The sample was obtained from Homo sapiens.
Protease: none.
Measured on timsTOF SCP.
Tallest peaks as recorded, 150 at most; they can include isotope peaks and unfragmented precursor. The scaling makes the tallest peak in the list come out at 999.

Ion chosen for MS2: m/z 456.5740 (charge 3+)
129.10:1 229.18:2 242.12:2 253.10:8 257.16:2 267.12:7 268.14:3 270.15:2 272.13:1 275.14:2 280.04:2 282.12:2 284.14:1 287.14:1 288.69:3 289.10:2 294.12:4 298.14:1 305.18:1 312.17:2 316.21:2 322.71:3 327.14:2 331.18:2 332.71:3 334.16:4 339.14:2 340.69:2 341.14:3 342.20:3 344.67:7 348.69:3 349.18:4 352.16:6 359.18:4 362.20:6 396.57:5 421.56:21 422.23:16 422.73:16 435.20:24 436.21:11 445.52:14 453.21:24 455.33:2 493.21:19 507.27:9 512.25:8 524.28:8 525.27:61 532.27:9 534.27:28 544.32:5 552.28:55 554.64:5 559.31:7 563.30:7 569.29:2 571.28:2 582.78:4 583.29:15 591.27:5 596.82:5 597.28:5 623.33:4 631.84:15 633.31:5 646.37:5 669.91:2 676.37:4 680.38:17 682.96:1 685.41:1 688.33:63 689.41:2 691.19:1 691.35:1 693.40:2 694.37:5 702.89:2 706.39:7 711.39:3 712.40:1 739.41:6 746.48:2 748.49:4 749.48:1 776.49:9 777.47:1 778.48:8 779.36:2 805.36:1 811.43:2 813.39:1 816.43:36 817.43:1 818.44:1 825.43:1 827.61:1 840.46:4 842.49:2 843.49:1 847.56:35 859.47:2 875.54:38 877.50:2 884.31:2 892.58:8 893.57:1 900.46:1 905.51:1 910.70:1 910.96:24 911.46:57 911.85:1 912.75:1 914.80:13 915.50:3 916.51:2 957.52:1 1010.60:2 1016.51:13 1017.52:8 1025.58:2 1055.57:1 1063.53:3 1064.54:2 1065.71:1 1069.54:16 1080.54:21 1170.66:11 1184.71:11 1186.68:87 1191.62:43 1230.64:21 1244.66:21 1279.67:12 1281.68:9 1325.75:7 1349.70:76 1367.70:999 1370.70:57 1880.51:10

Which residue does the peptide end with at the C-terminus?
The residue is serine (S).

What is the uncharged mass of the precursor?
With 1.00728 as the proton mass, (m/z − 1.00728) × 3 = 1366.700 Da.

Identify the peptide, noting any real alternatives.
HDVTVKYYGKAS - 99%

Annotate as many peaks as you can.
  253.10 b2
  257.16 int. GKA
  305.18 y3
  334.16 b3-H2O
  340.69 b6^2
  344.67 y6^2
  352.16 b3
  362.20 y4
  422.23 b7^2
  422.73 b7^2 iso1
  435.20 b4-H2O
  436.21 b4-H2O iso1
  453.21 b4
  512.25 int. KYYG
  524.28 a5
  525.27 y5
  532.27 b9^2
  534.27 b5-H2O
  552.28 b5
  631.84 b11^2
  680.38 b6
  688.33 y6
  816.43 y7
  817.43 y7 iso1
  818.44 y7 iso2
  825.43 b7-H2O
  915.50 y8
  916.51 y8 iso1
  1063.53 b9
  1064.54 b9 iso1
  1191.62 b10
  1230.64 y11
  1244.66 b11-H2O
  1367.70 precursor

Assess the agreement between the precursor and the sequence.
m/z (calc) = 456.5700; error = +8.8 ppm.

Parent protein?
Xaa-Arg dipeptidase (PM20D2, Q8IYS1), residues 204 to 215.

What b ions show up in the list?
b2, b3, b4, b5, b6, b7, b9, b10 and b11.